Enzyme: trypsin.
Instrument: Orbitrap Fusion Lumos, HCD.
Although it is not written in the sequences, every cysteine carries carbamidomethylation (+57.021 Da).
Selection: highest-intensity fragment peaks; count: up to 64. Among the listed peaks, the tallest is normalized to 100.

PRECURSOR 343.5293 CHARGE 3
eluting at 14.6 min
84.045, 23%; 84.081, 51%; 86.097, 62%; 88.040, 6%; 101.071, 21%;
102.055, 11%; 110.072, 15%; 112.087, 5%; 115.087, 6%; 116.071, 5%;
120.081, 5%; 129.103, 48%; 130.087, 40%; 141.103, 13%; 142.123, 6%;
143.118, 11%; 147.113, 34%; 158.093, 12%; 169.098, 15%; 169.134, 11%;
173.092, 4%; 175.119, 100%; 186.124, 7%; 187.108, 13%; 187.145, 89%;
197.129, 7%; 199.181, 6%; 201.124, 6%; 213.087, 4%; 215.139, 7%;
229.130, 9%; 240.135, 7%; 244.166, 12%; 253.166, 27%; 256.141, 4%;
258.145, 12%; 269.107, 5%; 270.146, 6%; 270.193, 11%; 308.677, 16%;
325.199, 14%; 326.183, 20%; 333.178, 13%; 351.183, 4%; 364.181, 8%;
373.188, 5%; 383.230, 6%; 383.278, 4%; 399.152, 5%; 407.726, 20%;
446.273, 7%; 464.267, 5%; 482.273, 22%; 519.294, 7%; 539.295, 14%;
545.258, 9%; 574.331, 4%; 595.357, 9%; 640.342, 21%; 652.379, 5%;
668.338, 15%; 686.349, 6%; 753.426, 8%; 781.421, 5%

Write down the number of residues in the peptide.
Residue count: 9.

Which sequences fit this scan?
TLIRPDGEK
Probability: 99%

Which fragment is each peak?
187.15 -> a2+; 86.10 -> imm. L/I; 84.08 -> imm. K-NH3; 129.10 -> y1-H2O+; 130.09 -> y1-NH3+; 147.11 -> y1+; 84.05 -> imm. E-H2O; 482.27 -> int. IRPD; 407.73 -> y7++; 333.18 -> y3+; 258.15 -> y2-H2O+; 102.06 -> imm. E; 545.26 -> y5+; 753.43 -> b7+; 215.14 -> b2+; 197.13 -> b2-H2O+; 88.04 -> imm. D; 112.09 -> imm. R-NH3; 399.15 -> int. PDGE; 464.27 -> y8++; 383.28 -> int. LIR; 351.18 -> y6++

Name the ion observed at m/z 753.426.
The ion at m/z 753.426 is b7+, corresponding to the first 7 residues (TLIRPDG), charge 1+.

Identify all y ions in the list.
y1, y3, y5, y6, y7 and y8.

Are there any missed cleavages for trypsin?
No site was missed.